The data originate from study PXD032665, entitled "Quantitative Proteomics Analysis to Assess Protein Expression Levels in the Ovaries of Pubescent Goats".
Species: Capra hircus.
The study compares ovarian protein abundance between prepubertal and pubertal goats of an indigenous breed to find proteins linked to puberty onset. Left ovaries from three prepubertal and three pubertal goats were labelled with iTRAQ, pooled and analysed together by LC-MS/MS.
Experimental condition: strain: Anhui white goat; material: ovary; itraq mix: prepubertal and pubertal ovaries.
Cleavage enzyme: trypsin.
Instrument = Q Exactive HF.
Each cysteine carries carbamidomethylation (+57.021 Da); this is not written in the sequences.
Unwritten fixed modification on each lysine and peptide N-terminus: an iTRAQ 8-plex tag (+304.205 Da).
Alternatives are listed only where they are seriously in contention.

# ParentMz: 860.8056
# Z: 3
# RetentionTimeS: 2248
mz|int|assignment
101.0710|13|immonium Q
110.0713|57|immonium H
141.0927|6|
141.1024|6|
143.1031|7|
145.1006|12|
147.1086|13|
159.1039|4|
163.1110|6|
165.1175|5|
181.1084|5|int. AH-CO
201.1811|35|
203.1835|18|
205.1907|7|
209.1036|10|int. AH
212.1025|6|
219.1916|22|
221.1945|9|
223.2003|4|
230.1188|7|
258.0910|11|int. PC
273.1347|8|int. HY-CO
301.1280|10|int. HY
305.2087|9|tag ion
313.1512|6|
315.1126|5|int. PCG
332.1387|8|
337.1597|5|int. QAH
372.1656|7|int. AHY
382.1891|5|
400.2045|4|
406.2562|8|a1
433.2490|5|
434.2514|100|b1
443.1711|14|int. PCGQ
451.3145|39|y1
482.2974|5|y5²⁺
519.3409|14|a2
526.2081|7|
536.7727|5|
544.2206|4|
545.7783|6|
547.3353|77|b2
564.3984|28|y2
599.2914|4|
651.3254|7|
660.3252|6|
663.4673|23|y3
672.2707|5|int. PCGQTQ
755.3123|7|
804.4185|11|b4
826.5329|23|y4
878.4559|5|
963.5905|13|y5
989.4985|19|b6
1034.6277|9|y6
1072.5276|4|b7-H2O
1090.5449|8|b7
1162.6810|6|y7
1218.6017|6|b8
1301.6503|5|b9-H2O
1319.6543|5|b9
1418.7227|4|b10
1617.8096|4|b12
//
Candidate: ELPCGQTQTVQAHYVLK (prob. 0.99)
Mass error: -1.6 ppm
Explained intensity: 70%
Bonds covered: 14 of 16
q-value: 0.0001